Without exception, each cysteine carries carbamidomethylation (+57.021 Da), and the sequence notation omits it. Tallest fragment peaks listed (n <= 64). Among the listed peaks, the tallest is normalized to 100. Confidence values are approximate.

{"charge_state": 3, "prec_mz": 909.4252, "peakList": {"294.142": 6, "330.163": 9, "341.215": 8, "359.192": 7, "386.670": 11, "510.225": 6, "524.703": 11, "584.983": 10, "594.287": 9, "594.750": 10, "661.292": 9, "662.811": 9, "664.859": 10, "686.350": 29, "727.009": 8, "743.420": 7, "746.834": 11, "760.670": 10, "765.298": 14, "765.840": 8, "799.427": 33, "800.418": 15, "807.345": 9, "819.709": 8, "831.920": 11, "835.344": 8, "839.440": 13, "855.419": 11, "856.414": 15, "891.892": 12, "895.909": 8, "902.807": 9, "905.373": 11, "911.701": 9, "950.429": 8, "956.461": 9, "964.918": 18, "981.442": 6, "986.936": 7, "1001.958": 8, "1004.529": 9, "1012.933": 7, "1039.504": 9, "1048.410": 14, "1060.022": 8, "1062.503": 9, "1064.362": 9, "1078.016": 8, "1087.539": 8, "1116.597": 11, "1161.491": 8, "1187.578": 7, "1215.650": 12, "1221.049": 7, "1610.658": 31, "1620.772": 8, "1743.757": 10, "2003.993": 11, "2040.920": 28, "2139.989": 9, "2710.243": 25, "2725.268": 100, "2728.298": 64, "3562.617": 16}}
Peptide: YSHDFNFHINYGDLGFLGPEDLR
Match confidence: toss-up
Fragment annotation:
686.350,y6
799.427,y7
1048.410,b8
1116.597,y10
1161.491,b9
1610.658,b13
2040.920,b17

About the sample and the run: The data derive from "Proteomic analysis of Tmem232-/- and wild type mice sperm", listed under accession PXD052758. Sample: Mus musculus. Recorded for this sample: material: sperm from caudal epididymis; time: 8 weeks old; multiplexed genotypes: Tmem232 knockout and wild type. The protease used was trypsin. Mass spectrometer used: timsTOF Pro. The peak lists were processed by MaxQuant, which moves fragments of known charge to their 1+ m/z.